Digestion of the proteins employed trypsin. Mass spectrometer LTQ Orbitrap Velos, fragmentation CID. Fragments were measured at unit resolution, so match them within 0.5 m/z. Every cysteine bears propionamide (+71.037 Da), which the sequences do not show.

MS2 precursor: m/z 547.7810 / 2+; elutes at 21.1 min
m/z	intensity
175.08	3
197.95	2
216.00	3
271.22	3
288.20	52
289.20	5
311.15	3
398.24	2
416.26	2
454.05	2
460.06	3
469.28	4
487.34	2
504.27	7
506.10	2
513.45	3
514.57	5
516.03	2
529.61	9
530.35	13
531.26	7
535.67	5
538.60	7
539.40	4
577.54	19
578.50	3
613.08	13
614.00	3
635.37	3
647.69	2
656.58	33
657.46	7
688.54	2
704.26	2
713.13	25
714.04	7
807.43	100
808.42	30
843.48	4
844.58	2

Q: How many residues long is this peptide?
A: 9 residues long.

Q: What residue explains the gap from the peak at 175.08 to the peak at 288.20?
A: Gap: 113.12 | Match: leucine or isoleucine (L/I) | Residue mass: 113.08

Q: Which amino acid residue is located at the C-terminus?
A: Residue: arginine (R).

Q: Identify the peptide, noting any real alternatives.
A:
1. SYRVEGDLR: 99%

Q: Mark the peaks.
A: y1 175.08 | y2 288.20 | y8(2+) 504.27 | b5 635.37 | b7 807.43 | y2-NH3 271.22 | b7 13C 808.42